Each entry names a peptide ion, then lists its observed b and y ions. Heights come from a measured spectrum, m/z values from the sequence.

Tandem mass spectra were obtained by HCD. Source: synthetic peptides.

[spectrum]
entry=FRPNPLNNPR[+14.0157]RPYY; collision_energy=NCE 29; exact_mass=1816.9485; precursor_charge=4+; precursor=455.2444
# m/e height assignment
182.0812 1 y1
258.1399 2 b4^2
304.1768 10 b2
306.6663 6 b5^2
433.2376 4 y6^2
435.2350 25 y10^3
490.2591 5 y7^2
505.6003 1 y12^3
515.2725 47 b4
547.2805 100 y8^2
557.6340 6 y13^3
603.8226 40 y9^2
652.3489 52 y10^2
709.3704 3 y11^2

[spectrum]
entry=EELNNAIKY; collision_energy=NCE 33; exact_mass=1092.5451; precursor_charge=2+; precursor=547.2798
# m/e height assignment
182.0812 29 y1
259.0925 29 b2
310.1761 100 y2
372.1765 3 b3
418.2372 1 y7^2
423.2602 14 y3
494.2973 11 y4
600.2624 2 b5
608.3402 15 y5
671.2995 5 b6
722.3832 27 y6
784.3835 1 b7
835.4672 22 y7
964.5098 2 y8

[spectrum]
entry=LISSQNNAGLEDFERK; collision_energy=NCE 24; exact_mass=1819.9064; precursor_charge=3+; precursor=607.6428
# m/e height assignment
227.1754 12 b2
303.2139 1 y2
314.2074 1 b3
579.3250 1 y4
646.8151 3 y11^2
710.8444 3 y12^2
754.3604 10 y13^2
797.8764 100 y14^2
854.4185 5 y15^2
993.5000 1 y8

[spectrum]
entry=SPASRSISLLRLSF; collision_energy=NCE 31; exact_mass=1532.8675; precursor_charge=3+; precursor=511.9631
# m/e height assignment
166.0863 5 y1
185.0921 9 b2
250.1348 1 b5^2
253.1183 2 y2
256.1292 2 b3
293.6508 3 b6^2
350.1928 5 b7^2
393.7089 2 b8^2
418.2554 1 y7^2
499.2623 1 b5
522.3035 4 y4
584.8435 1 b11^2
586.2944 4 b6
596.3641 1 y10^2
635.3875 14 y5
639.8801 26 y11^2
641.3855 5 b12^2
675.3986 100 y12^2
684.9016 4 b13^2
699.3784 5 b7
723.9250 23 y13^2
748.4716 6 y6
786.4105 2 b8
835.5036 13 y7